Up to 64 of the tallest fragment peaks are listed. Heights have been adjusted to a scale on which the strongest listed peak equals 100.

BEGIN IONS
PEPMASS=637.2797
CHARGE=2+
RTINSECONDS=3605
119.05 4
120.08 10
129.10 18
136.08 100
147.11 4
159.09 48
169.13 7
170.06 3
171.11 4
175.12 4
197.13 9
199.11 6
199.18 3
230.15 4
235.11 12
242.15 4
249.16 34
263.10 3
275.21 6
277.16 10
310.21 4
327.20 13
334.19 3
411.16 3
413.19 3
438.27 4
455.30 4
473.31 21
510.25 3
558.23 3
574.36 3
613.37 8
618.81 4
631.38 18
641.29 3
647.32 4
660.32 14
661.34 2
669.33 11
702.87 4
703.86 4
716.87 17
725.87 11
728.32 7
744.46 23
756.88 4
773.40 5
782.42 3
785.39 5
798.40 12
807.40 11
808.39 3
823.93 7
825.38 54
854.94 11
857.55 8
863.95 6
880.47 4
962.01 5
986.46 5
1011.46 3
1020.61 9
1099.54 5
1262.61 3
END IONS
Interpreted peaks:
175.12,y(1) +R
510.25,y(4) +FGM
641.29,y(5) +M
728.32,y(6) +S
825.38,y(7) +P
413.19,y(7) 2+
1011.46,y(8) +W
263.10,b(2) +DF
235.11,a(2)
120.08,F immonium
159.09,W immonium
Suggested sequence: DFWPSMFGMR (99%)
Modifications: none; Molecular formula: C59H80N14O14S2; Calculated monoisotopic mass: 1272.5420 Da; Precursor mass error: +2.2 ppm; Bond coverage: 6 of 9; Order not fixed by the main ion series: D1-F2, F7-M9

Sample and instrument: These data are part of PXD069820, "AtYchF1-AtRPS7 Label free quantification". Sample origin: Arabidopsis thaliana. Recorded for this sample: material: whole seedlings; time: 11 days old. The enzyme used for digestion was trypsin. Instrument used: Orbitrap Fusion Lumos. Fragmentation used: HCD.